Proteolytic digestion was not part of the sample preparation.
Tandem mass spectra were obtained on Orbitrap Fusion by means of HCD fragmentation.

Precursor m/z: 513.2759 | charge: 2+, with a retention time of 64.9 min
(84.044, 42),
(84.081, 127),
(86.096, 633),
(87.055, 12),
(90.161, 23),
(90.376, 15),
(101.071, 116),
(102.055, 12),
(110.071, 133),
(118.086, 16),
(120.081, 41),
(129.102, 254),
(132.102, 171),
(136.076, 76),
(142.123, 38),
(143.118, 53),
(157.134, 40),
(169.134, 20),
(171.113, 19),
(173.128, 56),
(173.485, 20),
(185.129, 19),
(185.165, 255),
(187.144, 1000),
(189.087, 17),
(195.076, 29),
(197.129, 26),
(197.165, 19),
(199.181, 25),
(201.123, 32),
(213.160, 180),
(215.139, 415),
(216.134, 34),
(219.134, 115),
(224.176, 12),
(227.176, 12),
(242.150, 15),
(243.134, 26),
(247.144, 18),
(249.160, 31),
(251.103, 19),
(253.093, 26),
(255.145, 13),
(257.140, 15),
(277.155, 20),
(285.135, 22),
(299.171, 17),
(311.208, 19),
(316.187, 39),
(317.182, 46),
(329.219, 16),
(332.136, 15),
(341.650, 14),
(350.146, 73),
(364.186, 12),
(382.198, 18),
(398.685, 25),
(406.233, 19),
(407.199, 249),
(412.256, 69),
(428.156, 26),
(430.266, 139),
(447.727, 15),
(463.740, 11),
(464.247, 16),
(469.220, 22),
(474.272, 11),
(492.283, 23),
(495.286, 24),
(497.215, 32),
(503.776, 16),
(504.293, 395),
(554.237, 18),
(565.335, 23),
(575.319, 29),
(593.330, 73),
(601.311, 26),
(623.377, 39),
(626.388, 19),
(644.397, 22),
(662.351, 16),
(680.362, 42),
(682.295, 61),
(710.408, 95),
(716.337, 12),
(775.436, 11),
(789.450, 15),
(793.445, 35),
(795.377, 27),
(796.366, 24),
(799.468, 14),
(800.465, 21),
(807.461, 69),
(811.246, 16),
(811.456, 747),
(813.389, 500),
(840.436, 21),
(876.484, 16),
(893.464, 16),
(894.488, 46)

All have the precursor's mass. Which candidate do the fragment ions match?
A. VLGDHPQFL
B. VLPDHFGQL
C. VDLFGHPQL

B - VLPDHFGQL.

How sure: 0.99
Fragment annotation:
- immonium Q-NH3, 84.04
- immonium L/I, 86.10
- immonium Q, 101.07
- immonium H, 110.07
- immonium F, 120.08
- y1, 132.10
- a2, 185.17
- b2, 213.16
- y2-H2O, 242.15
- y2-NH3, 243.13
- y3-H2O, 299.17
- y3, 317.18
- internal-PDH, 350.15
- y7-NH3 2+, 398.69
- y7 2+, 407.20
- b8 2+, 447.73
- y8 2+, 463.74
- y4, 464.25
- internal-PDHF, 497.22
- internal-PDHFG, 554.24
- y5, 601.31
- internal-PDHFGQ, 682.30
- y6, 716.34
- y7-H2O, 795.38
- y7-NH3, 796.37
- y7, 813.39
Probable second peptide in the scan: TLTSKLYSL/2 at m/z 513.30, with b2 215.14, y2 219.13, b3 316.19, y3 382.20, y4 495.29, y5 623.38, b6 644.40, y6 710.41, b7 807.46, y7 811.46, b8 894.49